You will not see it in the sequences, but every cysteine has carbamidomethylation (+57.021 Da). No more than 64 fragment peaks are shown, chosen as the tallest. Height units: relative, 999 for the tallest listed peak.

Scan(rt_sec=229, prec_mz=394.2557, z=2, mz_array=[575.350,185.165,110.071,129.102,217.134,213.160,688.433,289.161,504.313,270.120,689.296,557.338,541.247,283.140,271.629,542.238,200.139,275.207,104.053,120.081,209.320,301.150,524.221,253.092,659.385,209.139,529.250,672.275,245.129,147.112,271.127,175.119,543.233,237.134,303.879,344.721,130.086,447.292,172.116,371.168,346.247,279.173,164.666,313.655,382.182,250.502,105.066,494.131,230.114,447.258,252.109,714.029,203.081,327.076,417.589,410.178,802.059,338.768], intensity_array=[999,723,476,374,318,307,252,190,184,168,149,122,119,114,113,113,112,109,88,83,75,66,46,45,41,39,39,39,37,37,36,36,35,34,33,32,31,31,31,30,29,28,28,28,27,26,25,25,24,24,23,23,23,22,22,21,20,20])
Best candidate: VLAGTAKK
Confidence in the match: 0.99
Molecular formula: C35H66N10O10
Calculated mass: 786.4963 Da
Explained intensity: 55%
Backbone bonds with an ion: 7 of 7
Order not fixed by the main ion series: none
Fragment ions: 129.102 [y1-H2O], 130.086 [y1-NH3], 147.112 [y1], 185.165 [a2], 200.139 [AK internal], 213.160 [b2], 230.114 [AGT internal], 275.207 [y2], 279.173 [y6-H2O²⁺], 301.150 [AGTA internal], 344.721 [y7²⁺], 346.247 [y3], 447.292 [y4], 504.313 [y5], 557.338 [y6-H2O], 575.350 [y6], 688.433 [y7]

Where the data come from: The sample is from Homo sapiens. The peptides result from digestion with trypsin. Fragmentation was carried out by HCD, with Q Exactive as the instrument.